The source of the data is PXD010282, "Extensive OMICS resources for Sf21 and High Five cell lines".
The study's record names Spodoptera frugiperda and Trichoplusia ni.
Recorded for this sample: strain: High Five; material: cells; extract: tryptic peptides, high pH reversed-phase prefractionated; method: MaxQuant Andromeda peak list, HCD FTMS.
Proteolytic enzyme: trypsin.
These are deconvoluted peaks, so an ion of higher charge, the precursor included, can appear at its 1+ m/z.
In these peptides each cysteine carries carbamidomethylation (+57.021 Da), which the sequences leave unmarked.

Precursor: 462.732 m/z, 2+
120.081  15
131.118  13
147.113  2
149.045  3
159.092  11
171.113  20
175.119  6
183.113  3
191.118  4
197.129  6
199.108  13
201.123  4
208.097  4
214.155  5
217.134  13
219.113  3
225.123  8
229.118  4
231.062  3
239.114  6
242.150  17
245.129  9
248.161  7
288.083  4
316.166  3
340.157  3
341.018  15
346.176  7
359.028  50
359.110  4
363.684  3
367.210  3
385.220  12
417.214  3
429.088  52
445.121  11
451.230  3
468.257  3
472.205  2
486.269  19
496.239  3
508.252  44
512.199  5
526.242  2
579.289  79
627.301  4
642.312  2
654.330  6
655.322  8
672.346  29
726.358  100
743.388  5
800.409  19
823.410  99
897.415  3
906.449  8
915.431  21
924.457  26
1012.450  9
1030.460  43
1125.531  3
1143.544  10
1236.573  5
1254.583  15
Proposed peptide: TPFAGFER (0.99)
Elemental formula: C43H61N11O12
Theoretical neutral mass: 923.4501 Da
Backbone bonds with an ion: 6 of 7
Protein match: Proton-coupled amino acid transporter-like protein CG1139 isoform X1 (LOC113496194, A0A7E5VSL4)
Position in protein: 264-271
Stretches of unproven order: F6-E7
Peak identities:
Imm-F 120.08
a2 171.11
y1 175.12
internal-FA-CO 191.12
b2 199.11
internal-PF-CO 217.13
internal-FA 219.11
internal-PF 245.13
internal-PFA 316.17
b3 346.18
y6^2 363.68
b4 417.21
y3 451.23
y4 508.25
y5 579.29
y6 726.36
y7 823.41
precursor 924.46